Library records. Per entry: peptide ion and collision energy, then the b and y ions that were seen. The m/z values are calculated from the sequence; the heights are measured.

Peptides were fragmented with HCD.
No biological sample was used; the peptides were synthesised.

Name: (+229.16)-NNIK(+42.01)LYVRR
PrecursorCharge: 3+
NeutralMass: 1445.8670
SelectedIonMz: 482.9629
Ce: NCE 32
Mz: [166.114, 175.119, 215.648, 297.180, 331.220, 344.213, 353.722, 371.226, 427.768, 430.288, 438.774, 458.256, 495.316, 509.300, 552.338, 571.340, 593.352, 636.885, 706.436, 741.446, 854.530, 876.541, 1017.593, 1116.661]
rel: [2, 100, 6, 18, 8, 14, 16, 40, 10, 16, 15, 89, 16, 4, 14, 61, 32, 70, 27, 39, 18, 6, 5, 3]
assignment: ["y2(2+)", "y1", "y3(2+)", "y4(2+)", "y2", "b1", "y5(2+)", "b4(2+)", "b5(2+)", "y3", "y6(2+)", "b2", "y7(2+)", "b6(2+)", "y8(2+)", "b3", "y4", "b8(2+)", "y5", "b4", "b5", "y6", "b6", "b7"]

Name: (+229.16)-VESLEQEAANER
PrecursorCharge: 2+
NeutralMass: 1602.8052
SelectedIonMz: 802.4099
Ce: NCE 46
Mz: [175.119, 304.162, 329.239, 418.204, 458.281, 489.242, 545.313, 560.279, 658.397, 689.321, 787.440, 817.380, 915.498, 946.422, 1044.541, 1059.506, 1115.578, 1146.539, 1275.581]
rel: [100, 17, 54, 9, 65, 13, 78, 34, 51, 6, 50, 11, 18, 4, 8, 3, 2, 6, 4]
assignment: ["y1", "y2", "b1", "y3", "b2", "y4", "b3", "y5", "b4", "y6", "b5", "y7", "b6", "y8", "b7", "y9", "b8", "y10", "y11"]

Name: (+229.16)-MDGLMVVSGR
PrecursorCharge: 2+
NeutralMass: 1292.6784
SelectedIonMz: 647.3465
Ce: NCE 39
Mz: [175.119, 232.140, 319.172, 361.211, 418.241, 476.238, 517.309, 533.259, 646.343, 648.350, 761.434, 777.384, 818.455, 876.452, 933.482, 975.520, 1062.552]
rel: [53, 13, 16, 25, 15, 71, 11, 19, 73, 18, 6, 98, 100, 60, 27, 14, 4]
assignment: ["y1", "y2", "y3", "b1", "y4", "b2", "y5", "b3", "b4", "y6", "y7", "b5", "y8", "b6", "y9", "b7", "b8"]